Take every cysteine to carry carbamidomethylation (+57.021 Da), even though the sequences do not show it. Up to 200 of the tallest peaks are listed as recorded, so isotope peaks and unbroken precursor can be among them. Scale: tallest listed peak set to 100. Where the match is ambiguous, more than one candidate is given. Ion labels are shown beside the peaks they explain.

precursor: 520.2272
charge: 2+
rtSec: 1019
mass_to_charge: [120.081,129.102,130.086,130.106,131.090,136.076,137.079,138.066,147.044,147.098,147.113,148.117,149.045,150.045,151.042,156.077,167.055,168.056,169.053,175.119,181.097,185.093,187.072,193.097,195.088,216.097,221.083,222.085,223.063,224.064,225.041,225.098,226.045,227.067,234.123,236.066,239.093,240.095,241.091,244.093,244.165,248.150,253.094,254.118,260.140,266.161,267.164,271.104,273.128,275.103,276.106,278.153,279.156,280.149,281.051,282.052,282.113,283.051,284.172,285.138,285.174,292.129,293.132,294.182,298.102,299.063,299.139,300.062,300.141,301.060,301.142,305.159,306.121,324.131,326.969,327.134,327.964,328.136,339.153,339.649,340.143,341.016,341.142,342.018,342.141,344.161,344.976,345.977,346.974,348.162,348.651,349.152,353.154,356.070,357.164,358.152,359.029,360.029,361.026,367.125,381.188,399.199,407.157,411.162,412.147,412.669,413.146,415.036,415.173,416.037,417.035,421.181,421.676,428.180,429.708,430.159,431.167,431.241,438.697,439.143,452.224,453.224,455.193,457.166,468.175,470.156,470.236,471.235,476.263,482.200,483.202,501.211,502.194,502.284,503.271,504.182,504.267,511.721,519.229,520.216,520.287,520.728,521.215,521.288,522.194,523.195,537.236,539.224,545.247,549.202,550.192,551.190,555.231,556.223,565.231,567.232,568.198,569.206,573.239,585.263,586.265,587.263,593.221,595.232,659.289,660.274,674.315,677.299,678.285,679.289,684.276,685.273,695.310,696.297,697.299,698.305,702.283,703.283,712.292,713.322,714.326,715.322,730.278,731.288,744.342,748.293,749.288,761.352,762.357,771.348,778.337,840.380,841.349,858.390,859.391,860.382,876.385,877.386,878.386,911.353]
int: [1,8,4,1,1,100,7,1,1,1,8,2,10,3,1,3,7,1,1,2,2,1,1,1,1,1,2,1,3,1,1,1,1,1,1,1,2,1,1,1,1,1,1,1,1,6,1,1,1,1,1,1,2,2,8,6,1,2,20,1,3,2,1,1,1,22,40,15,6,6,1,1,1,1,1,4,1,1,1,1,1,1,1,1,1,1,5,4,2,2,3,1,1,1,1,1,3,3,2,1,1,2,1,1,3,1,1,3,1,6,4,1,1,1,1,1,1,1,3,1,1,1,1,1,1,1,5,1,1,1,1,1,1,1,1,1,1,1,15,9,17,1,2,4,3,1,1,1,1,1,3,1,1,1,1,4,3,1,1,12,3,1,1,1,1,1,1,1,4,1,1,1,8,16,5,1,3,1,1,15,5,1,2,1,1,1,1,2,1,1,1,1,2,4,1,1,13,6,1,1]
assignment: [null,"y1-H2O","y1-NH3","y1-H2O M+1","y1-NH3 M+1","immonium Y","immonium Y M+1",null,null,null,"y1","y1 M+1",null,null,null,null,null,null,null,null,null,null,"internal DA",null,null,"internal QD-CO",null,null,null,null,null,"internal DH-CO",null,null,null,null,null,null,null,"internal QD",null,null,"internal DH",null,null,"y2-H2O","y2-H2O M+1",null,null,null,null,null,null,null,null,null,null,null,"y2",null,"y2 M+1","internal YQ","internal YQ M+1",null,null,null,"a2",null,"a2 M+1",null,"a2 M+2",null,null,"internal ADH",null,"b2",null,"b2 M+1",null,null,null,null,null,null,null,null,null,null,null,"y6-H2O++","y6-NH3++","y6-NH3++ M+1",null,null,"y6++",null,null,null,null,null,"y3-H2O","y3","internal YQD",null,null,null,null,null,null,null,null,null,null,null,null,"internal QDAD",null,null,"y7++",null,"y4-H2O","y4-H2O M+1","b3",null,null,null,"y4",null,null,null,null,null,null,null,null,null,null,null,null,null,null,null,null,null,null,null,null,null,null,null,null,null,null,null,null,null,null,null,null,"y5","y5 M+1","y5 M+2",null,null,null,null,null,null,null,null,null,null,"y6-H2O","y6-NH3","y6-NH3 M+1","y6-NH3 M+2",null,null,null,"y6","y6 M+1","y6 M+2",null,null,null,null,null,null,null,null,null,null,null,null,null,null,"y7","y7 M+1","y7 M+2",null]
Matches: {"YYQDADHK": "99%"}
Mods: none; Theoretical neutral mass: 1038.4407 Da; Matched intensity: 54%; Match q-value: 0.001; Termini: one end was not made by the enzyme; Order not fixed by the main ion series: none

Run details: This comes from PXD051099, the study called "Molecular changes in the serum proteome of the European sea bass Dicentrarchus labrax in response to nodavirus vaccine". Source organism: Dicentrarchus labrax. Recorded for this sample: material: blood serum. Enzymatic digestion was performed using trypsin. Which instrument? Orbitrap Exploris 480.